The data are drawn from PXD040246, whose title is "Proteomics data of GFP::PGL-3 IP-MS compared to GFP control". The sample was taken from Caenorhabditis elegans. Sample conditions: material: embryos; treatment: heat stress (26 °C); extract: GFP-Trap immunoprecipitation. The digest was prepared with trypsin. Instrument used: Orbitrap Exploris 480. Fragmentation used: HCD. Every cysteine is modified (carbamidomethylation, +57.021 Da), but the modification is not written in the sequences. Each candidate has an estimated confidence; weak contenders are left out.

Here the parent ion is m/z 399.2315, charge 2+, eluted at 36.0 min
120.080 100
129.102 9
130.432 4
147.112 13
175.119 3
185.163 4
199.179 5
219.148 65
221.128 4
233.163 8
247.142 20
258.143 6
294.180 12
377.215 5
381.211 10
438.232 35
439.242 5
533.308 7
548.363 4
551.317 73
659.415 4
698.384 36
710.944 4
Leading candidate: VFIGSFK
ID confidence: high
Modifications: none
Elemental formula: C40H60N8O9
Organism: Caenorhabditis elegans
Neutral mass: 796.448 Da
Residues the ladder does not order: none
Interpreted peaks:
120.080 100 immonium F
129.102 9 y1-H2O
130.432 4 unassigned
147.112 13 y1
175.119 3 unassigned
185.163 4 unassigned
199.179 5 unassigned
219.148 65 a2
221.128 4 unassigned
233.163 8 unassigned
247.142 20 b2
258.143 6 internal-IGS
294.180 12 y2
377.215 5 unassigned
381.211 10 y3
438.232 35 y4
439.242 5 unassigned
533.308 7 y5-H2O
548.363 4 unassigned
551.317 73 y5
659.415 4 unassigned
698.384 36 y6
710.944 4 unassigned